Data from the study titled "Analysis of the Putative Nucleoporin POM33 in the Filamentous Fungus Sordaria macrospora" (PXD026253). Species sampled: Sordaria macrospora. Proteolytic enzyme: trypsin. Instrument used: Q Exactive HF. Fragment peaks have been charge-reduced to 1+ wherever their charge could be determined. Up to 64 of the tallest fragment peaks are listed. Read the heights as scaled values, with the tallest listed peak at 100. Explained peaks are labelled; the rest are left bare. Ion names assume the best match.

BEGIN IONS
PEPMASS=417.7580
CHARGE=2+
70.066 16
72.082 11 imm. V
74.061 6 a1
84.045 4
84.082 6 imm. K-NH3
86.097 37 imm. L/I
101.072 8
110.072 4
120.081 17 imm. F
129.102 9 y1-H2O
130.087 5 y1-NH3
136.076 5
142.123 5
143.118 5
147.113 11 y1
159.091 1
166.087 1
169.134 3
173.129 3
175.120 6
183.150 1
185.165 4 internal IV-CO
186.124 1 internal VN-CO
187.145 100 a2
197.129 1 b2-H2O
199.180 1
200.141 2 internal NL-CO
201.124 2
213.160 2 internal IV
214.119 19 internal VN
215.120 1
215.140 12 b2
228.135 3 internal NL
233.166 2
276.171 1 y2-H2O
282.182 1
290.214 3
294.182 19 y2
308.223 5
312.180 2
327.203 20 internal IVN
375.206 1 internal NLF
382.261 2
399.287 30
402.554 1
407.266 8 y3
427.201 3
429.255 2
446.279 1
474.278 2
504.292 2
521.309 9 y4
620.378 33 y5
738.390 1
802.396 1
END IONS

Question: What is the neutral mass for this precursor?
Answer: In daltons, 833.501, from (m/z − 1.00728) × 2.

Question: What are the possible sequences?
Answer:
* TIVNLFK: very strong, 99%

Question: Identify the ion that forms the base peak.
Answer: m/z 187.145 is identified as a2, representing the first 2 residues (TI), charge 1+, minus CO.

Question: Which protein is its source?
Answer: Uncharacterized protein (SMACR_01567, A0A8S9A1I9), residues 661 to 667.

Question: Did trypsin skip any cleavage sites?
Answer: No, none.